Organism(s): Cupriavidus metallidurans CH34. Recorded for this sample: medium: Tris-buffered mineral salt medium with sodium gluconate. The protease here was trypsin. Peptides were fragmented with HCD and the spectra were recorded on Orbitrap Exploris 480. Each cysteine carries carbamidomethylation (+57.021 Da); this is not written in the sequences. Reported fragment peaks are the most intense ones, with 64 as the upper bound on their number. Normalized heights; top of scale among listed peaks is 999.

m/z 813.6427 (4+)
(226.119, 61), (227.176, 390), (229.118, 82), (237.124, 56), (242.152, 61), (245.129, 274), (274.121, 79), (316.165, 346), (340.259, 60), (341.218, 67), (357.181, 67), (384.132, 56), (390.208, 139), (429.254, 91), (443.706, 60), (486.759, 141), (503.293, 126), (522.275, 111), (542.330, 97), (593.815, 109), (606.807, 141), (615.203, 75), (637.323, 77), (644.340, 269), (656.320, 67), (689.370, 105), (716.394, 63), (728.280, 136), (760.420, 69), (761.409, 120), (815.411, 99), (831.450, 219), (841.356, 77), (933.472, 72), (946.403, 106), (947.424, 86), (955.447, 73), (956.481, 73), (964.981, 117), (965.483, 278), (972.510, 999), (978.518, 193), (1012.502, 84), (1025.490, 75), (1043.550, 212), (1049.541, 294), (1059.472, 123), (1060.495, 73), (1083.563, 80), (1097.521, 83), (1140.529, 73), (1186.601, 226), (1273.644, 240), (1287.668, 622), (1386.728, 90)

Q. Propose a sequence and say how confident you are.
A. {"AFICMDHAITYGELDQLSHAFAAWLQSR": "99%"}

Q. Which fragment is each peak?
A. 245.13 is y2-NH3 | 384.13 is int MDH | 390.21 is y3 | 503.29 is y4 | 593.82 is y10 2+ | 637.32 is y11 2+ | 689.37 is y5 | 760.42 is y6 | 815.41 is y14 2+ | 831.45 is y7 | 946.40 is b8 | 956.48 is y17-NH3 2+ | 964.98 is y17 2+ | 978.52 is y8 | 1049.54 is y9 | 1059.47 is b9 | 1186.60 is y10 | 1273.64 is y11 | 1386.73 is y12
Likely co-fragmented peptide: LIIPFAPGGTTDIVGR [z=2] - 227.18 is b2 | 340.26 is b3 | 972.51 is y10 | 1043.55 is y11 | 1287.67 is y13